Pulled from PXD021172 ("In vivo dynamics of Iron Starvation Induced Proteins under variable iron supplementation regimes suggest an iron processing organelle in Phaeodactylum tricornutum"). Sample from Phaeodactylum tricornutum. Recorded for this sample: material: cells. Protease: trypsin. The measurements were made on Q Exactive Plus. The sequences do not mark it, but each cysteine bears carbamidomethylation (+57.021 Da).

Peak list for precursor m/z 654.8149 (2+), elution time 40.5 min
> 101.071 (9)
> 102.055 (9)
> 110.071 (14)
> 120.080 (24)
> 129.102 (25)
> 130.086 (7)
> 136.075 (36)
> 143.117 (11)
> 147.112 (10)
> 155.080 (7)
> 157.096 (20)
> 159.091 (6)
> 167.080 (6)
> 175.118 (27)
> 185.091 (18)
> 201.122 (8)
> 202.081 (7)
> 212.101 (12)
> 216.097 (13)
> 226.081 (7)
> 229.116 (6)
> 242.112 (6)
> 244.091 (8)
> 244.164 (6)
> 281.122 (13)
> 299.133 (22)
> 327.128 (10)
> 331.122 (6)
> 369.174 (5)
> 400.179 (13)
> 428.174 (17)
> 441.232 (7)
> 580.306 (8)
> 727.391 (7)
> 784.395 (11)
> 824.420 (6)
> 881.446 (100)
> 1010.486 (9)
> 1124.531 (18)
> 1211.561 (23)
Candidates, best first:
#1 PSNEPGFYLER (very strong, 99%)
Backbone bonds with an ion: 7 of 10
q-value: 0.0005
Order taken from the database: G6-F7, Y8-E10
Peak identities: y7 at 881.446, immonium Y at 136.075, y1 at 175.118, immonium F at 120.080, y10 at 1211.561, b3 at 299.133, a2 at 157.096, b2 at 185.091, y9 at 1124.531, b4 at 428.174, b3-H2O at 281.122, internal NE-CO at 216.097, a4 at 400.179, y6 at 784.395, immonium E at 102.055, y8 at 1010.486, internal NE at 244.091, y4 at 580.306, internal SN at 202.081, y7^2 at 441.232, internal PG at 155.080, internal NE-H2O at 226.081, b2-H2O at 167.080, internal SNE at 331.122